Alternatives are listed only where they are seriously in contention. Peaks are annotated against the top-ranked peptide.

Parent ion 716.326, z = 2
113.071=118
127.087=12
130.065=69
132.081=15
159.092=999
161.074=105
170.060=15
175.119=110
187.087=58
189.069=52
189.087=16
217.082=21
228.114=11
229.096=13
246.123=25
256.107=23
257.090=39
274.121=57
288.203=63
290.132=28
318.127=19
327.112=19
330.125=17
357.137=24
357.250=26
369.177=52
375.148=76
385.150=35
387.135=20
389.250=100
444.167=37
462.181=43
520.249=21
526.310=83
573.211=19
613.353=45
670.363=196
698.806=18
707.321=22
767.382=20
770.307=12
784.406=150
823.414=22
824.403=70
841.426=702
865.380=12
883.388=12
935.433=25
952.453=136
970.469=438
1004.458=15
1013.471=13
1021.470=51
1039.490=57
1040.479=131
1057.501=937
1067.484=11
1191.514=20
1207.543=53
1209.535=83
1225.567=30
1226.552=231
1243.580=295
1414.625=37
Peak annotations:
- y1 +R, 175.119
- y2 +I, 288.203
- y3 +T, 389.250
- y4 +H, 526.310
- y6 +GS, 670.363
- y7 +N, 784.406
- y8 +G, 841.426
- y9 +E, 970.469
- y10 +S, 1057.501
- y11 +W, 1243.580
- b2 +GM, 189.069
- b3 +W, 375.148
- b4 +S, 462.181
- y7-NH3, 767.382
- y8-H2O, 823.414
- y8-NH3, 824.403
- y9-H2O, 952.453
- y10-H2O, 1039.490
- y10-NH3, 1040.479
- y10-H2O++, 520.249
- y11-H2O, 1225.567
- y11-NH3, 1226.552
- b3-H2O, 357.137
- b4-H2O, 444.167
- b5-H2O, 573.211
- a2, 161.074
- parent-H2O++, 707.321
- internal SE-CO, 189.087
- internal SE, 217.082
- internal WS-CO, 246.123
- internal WS-H2O, 256.107
- internal WS, 274.121
- internal MW-CO, 290.132
- internal MW, 318.127
- immonium W, 159.092
Putative peptide: GMWSEGNGSHTIR
How sure: confident, 99%
Modified residues: none; Theoretical neutral mass: 1430.6361 Da; Bonds covered: 10 of 12; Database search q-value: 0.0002; Observed mass: 1430.637 Da; Order not fixed by the main ion series: G1-M2, G8-S9

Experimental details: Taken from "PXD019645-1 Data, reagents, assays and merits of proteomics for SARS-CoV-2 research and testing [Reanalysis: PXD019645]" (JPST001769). Proteins were cut into peptides with trypsin. What were the spectra measured on? Orbitrap Fusion Lumos.